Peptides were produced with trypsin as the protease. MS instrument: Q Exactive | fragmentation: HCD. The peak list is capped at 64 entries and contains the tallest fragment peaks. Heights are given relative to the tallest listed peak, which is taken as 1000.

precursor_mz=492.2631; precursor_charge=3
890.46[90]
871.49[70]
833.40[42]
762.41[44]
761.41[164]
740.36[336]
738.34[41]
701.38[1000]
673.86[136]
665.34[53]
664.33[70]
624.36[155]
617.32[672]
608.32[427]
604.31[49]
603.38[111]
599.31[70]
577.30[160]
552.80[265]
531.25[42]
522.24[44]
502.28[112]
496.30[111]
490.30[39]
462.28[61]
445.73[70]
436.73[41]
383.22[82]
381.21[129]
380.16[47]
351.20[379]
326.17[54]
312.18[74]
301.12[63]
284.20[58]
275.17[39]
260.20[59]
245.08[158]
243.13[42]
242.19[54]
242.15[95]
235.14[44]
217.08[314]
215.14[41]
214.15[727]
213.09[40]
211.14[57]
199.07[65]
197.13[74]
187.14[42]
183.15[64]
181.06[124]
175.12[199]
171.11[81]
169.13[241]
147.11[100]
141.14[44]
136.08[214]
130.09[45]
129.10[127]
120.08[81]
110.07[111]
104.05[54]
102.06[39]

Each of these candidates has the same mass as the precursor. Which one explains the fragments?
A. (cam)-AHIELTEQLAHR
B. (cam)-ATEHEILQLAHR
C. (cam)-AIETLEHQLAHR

C

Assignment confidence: 0.85
Peak annotations: 102.06 immonium E, 110.07 immonium H, 175.12 y1+, 187.14 int(TL-CO), 197.13 int(TL-H2O), 214.15 a2+, 215.14 int(TL), 242.15 b2+, 243.13 int(IE), 312.18 y2+, 381.21 y6++, 383.22 y3+, 436.73 y7-H2O++, 445.73 y7++, 496.30 y4+, 502.28 y8++, 552.80 y9++, 608.32 y10-H2O++, 617.32 y10++, 624.36 y5+, 673.86 y11++, 761.41 y6+, 890.46 y7+